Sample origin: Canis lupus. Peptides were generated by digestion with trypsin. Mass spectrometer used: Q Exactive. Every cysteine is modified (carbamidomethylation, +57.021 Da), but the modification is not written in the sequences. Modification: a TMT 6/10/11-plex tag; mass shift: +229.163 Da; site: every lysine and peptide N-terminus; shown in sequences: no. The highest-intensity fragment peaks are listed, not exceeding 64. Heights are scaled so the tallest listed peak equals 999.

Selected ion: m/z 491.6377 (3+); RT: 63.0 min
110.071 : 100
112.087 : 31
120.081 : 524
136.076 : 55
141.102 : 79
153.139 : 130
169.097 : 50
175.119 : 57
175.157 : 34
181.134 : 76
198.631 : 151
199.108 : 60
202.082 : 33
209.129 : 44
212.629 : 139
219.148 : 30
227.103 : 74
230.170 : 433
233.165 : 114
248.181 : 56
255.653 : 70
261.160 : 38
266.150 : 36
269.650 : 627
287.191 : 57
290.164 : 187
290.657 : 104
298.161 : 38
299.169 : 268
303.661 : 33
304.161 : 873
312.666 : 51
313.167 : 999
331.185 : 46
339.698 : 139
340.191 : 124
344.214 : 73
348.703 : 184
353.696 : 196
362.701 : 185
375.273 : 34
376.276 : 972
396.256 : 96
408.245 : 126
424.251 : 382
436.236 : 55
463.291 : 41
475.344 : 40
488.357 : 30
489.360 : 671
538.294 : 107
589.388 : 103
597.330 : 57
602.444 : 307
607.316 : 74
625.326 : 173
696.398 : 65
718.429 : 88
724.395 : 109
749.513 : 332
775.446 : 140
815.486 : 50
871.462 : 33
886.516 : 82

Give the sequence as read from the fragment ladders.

Precursor neutral mass is 1471.891 Da (m/z 491.6377, charge state 3+).

y ions: C-terminus first, starting mass water plus a proton (19.018):
y1 376.276: +357.258 = K(+229.16)
y2 489.360: +113.084 = L/I
y3 602.444: +113.084 = L/I
y4 749.513: +147.069 = F
Going from the last y ion to the whole peptide (MH+): 723.39 = a gap of unknown composition

In the b series, reading runs from the N-terminus and begins at a proton (1.007):
b1 287.191: +286.184 = G with the terminal +229.16
b2 424.251: +137.060 = H
b3 538.294: +114.043 = N
b4 625.326: +87.032 = S
b5 724.395: +99.069 = V
b6 871.462: +147.067 = F
Step from the last b ion to MH+ less water: 583.43 = a gap of unknown composition

Spectrum assigned to GHNSVFLLK (calc. 1471.892 Da). The mass differences alone cannot distinguish L from I.

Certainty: firm
Assignments: y1 (376.276) | y2 (489.360) | y3 (602.444) | y4 (749.513) | b1 (287.191) | b2 (424.251) | b2(2+) (212.629) | b3 (538.294) | b3(2+) (269.650) | b4 (625.326) | b4(2+) (313.167) | b5 (724.395) | b5(2+) (362.701) | b6 (871.462) | b6(2+) (436.236) | b4-H2O (607.316) | b4-H2O(2+) (304.161) | b5-H2O(2+) (353.696) | a2 (396.256) | a4 (597.330) | a5 (696.398) | internal NS (202.082) | internal FL-CO (233.165) | internal FL (261.160) | imm. H (110.071) | imm. F (120.081) | cleaved tag (230.170)